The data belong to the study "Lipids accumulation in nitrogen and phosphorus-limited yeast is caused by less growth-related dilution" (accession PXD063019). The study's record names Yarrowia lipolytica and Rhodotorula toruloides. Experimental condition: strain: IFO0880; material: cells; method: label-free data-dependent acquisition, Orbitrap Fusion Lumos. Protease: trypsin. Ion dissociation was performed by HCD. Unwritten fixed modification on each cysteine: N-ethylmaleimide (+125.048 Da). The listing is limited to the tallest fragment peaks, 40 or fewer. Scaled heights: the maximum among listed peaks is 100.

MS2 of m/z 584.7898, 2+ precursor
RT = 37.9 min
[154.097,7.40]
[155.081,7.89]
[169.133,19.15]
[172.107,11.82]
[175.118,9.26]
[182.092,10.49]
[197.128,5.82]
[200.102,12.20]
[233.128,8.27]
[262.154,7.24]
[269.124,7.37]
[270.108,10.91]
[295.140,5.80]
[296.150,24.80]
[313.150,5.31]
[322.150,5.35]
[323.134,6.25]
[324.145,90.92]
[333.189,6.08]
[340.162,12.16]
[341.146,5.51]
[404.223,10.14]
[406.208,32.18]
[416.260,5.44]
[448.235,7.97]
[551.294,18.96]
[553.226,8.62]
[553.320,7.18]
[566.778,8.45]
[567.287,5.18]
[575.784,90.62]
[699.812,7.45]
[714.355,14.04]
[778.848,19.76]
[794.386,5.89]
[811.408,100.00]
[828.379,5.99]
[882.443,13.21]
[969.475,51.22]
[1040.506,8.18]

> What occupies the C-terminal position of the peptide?
Arginine (R)

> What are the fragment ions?
a2 (172.11); y1 (175.12); b2-H2O (182.09); b2 (200.10); b3-H2O (269.12); b3-NH3 (270.11); y3 (333.19); b4-H2O (340.16); b4-NH3 (341.15); y4 (404.22); y7^2 (406.21); y5 (551.29); prec-H2O^2 (575.78); y6 (714.36); y7-NH3 (794.39); y7 (811.41); y8 (882.44); y9 (969.48); y10 (1040.51)

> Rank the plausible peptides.
1) QASAPYFASAR, probability 99%

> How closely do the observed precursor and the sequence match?
The m/z should be 584.7909 in theory, so the error is -1.9 ppm.

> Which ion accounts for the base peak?
m/z 811.408: y7, the last 7 residues (PYFASAR), charge 1+.